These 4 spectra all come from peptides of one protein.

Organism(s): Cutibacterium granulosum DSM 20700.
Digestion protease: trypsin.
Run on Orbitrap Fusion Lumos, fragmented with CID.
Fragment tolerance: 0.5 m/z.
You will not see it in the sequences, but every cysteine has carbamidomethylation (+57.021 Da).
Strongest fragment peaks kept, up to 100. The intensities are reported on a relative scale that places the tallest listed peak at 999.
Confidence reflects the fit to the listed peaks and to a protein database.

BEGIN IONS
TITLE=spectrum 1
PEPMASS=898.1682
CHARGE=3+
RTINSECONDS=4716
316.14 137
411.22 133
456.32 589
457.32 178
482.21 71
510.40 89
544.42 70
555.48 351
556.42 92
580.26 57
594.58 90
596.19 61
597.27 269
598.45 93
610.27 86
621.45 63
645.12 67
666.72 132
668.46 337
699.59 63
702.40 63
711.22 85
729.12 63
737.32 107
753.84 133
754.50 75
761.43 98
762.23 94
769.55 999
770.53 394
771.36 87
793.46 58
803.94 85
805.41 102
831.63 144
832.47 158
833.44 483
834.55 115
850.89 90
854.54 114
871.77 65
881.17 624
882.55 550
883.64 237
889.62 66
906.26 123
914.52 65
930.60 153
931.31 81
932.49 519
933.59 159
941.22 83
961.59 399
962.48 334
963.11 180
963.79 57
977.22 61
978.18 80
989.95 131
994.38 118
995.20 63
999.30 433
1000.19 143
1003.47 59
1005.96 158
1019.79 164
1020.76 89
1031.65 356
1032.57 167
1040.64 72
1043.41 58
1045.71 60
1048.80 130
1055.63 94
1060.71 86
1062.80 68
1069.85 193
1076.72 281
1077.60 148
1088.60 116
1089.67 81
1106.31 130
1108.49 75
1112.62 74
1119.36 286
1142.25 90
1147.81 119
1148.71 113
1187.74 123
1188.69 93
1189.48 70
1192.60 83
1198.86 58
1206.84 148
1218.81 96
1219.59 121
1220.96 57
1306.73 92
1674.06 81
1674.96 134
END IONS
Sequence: (pyro)-QAVEADVHVVGVSSLAAGHLTLVPALR (99%)
Interpreted peaks: y4 = 456.32, y5 = 555.48, y6 = 668.46, y7 = 769.55, y8 = 882.55, y9 = 1019.79, y9++ = 510.40, y10 = 1076.72, y11 = 1147.81, y12 = 1218.81, y15++ = 753.84, y17++ = 831.63, y18++ = 881.17, y19++ = 930.60, y20++ = 999.30, y21++ = 1048.80, y21+++ = 699.59, y22++ = 1106.31, b4 = 411.22, b5 = 482.21, b6 = 597.27, b8 = 833.44, b9 = 932.49, b10 = 1031.65, b11 = 1088.60, b12 = 1187.74, b12++ = 594.58, b19++ = 906.26, b22++ = 1069.85, b23++ = 1119.36, b6-NH3 = 580.26, b9-H2O = 914.52, b15-H2O++ = 729.12, a8 = 805.41, y13++ or y20+++ = 666.72, y4 isotope = 457.32, y5 isotope = 556.42, b6 isotope = 598.45, y7 isotope = 770.53, b8 isotope = 834.55, y8 isotope = 883.64, b9 isotope = 933.59, y9 isotope = 1020.76, b10 isotope = 1032.57, y10 isotope = 1077.60, b11 isotope = 1089.67, b12 isotope = 1188.69

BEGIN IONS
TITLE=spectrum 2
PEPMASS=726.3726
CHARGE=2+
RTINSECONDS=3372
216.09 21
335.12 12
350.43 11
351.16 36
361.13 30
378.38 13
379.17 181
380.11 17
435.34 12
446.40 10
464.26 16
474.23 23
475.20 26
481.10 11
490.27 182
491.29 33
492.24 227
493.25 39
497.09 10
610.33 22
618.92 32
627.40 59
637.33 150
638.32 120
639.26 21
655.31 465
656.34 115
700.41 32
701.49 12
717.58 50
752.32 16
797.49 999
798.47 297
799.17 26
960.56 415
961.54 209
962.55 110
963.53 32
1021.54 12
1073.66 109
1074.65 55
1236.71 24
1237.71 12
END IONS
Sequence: NTYIYPPLPSMR (99%)
Interpreted peaks: y4 = 490.27, y6 = 700.41, y7 = 797.49, y8 = 960.56, y9 = 1073.66, y10 = 1236.71, y10++ = 618.92, b2 = 216.09, b3 = 379.17, b4 = 492.24, b5 = 655.31, b8 = 962.55, b3-H2O = 361.13, b4-H2O = 474.23, b4-NH3 = 475.20, b5-H2O = 637.33, a3 = 351.16, a5 = 627.40, precursor-H2O++ = 717.58, b3 isotope = 380.11, y4 isotope = 491.29, b4 isotope = 493.25, b5 isotope = 656.34, y6 isotope = 701.49, y7 isotope = 798.47, y8 isotope = 961.54, b8 isotope = 963.53, y9 isotope = 1074.65, y10 isotope = 1237.71

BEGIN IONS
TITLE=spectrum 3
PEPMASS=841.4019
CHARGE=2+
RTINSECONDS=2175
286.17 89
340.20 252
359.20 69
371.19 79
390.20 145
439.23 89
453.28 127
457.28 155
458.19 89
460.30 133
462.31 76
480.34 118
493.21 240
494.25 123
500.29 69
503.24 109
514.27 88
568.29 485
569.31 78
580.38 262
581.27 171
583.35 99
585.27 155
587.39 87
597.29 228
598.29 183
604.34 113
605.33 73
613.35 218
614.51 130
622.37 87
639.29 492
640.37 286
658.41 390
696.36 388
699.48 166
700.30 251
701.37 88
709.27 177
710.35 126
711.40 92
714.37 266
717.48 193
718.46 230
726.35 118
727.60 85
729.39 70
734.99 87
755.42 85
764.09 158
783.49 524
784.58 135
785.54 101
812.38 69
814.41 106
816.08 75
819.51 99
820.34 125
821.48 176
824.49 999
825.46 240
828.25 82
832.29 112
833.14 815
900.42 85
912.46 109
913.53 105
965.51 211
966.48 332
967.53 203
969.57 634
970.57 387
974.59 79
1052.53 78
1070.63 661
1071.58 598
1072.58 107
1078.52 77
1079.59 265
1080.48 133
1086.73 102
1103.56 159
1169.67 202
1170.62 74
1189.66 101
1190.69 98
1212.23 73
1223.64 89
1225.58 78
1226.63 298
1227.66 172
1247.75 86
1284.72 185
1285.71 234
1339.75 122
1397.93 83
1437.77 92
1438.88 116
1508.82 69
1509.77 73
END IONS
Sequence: NTQLFIQQESGTCR (99%)
Interpreted peaks: y4 = 493.21, y5 = 580.38, y6 = 709.27, y8 = 965.51, y9 = 1078.52, y10 = 1225.58, y10++ = 613.35, b4 = 457.28, b5 = 604.34, b6 = 717.48, b10 = 1189.66, y7-NH3 = 820.34, b4-H2O = 439.23, b5-NH3 = 587.39, b6-H2O = 699.48, b6-NH3 = 700.30, precursor-H2O++ = 832.29, b6-NH3 isotope = 701.37

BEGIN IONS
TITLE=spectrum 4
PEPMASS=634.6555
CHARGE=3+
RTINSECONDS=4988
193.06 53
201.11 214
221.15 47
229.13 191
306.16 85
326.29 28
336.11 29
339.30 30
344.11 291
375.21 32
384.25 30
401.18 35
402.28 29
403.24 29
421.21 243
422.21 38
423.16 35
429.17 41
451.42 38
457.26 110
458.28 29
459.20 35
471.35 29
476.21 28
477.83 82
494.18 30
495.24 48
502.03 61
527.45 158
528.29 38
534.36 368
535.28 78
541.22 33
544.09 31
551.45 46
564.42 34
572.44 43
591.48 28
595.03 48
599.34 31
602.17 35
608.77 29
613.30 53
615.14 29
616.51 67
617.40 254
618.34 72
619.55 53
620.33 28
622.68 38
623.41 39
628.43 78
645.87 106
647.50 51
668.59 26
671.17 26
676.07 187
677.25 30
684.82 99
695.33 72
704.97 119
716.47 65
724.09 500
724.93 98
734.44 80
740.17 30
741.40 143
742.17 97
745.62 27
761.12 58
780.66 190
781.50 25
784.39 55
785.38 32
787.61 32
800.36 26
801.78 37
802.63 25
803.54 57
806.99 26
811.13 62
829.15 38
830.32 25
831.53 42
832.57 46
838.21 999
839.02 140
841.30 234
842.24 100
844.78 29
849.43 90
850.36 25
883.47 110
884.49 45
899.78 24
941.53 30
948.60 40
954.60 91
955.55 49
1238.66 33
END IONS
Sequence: VPGDVGMAGVAVDSILDMR (98%)
Interpreted peaks: y2 = 306.16, y3 = 421.21, y4 = 534.36, y6 = 734.44, y7 = 849.43, y8 = 948.60, b9 = 784.39, b10 = 883.47, b11 = 954.60, b11++ = 477.83, b12++ = 527.45, b15++ = 684.82, b16++ = 741.40, y3-H2O = 403.24, b15-H2O++ = 676.07, y3 isotope = 422.21, y4 isotope = 535.28, b9 isotope = 785.38, y7 isotope = 850.36, b10 isotope = 884.49, b11 isotope = 955.55

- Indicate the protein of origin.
  methylmalonyl-CoA mutase (H641_07687, U1GFN7).

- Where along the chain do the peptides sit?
  VPGDVGMAGVAVDSILDMR (132-150), NTYIYPPLPSMR (208-219), NTQLFIQQESGTCR (385-398), QAVEADVHVVGVSSLAAGHLTLVPALR (643-669).

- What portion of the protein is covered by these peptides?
  Coverage: 72 of 729 residues, 10%.